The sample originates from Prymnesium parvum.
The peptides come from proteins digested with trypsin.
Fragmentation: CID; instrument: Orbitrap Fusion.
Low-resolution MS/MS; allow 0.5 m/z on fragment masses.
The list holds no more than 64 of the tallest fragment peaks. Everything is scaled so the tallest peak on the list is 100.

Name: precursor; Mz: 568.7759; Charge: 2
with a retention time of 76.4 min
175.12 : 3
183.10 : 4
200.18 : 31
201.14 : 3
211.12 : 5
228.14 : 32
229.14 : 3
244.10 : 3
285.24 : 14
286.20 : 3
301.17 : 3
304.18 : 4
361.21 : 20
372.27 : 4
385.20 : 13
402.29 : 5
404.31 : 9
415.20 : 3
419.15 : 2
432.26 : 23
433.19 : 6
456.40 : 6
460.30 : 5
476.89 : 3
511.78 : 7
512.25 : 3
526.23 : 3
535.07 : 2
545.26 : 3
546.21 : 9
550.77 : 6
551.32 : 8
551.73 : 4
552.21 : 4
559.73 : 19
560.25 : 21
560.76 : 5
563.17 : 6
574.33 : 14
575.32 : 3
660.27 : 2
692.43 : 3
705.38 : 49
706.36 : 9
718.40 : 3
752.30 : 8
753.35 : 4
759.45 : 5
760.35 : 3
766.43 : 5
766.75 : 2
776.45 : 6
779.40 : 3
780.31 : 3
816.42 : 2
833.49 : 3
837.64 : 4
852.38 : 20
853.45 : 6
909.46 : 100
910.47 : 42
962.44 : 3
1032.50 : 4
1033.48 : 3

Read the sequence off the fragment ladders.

With m/z 568.7759 and charge 2+, the precursor has a neutral mass of 1135.537 Da.

Stepping through the y ions from the C-terminus, beginning from water plus a proton (19.018):
y1 175.12: +156.10 = R
y2 304.18: +129.06 = E
y3 361.21: +57.03 = G
y4 460.30: +99.09 = V
y5 574.33: +114.03 = N
y6 705.38: +131.05 = M
y7 852.38: +147.00 = F
y8 909.46: +57.08 = G
The whole peptide (MH+) lies 227.08 above the last y ion, matching a gap consistent with A + R, or K/Q + V, or L/I + N

Reading the b ions from the N-terminus, with a proton (1.007) as the start:
b2 228.14: +227.13 = a gap consistent with A + R, or K/Q + V, or L/I + N
b3 285.24: +57.10 = G
b4 432.26: +147.02 = F
b(n) 776.45: +344.19 = a gap that this step does not resolve
b(n) 833.49: +57.04 = G
b(n) 962.44: +128.95 = E
Delta mass, final b ion to full peptide (MH+ minus water): 156.09 = R

These steps get as far as [gap 227.13]GFMNVGER, leaving the gaps open.

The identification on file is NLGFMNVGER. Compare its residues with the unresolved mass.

227.13 Da is NL, whose residues add up to 227.127.
The whole peptide comes to 1135.544 Da, against 1135.537 measured.

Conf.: 99%
Assignments: 175.12: y1, 200.18: a2, 211.12: b2-NH3, 228.14: b2, 285.24: b3, 304.18: y2, 361.21: y3, 404.31: a4, 415.20: b4-NH3, 432.26: b4, 433.19: b4 isotope, 460.30: y4, 511.78: y9^2+, 545.26: b5-H2O, 546.21: b5-NH3, 559.73: precursor-H2O^2+, 574.33: y5, 575.32: y5 isotope, 660.27: b6-NH3, 705.38: y6, 706.36: y6 isotope, 759.45: b7-NH3, 760.35: b7-NH3 isotope, 776.45: b7, 816.42: b8-NH3, 833.49: b8, 852.38: y7, 853.45: y7 isotope, 909.46: y8, 910.47: y8 isotope, 962.44: b9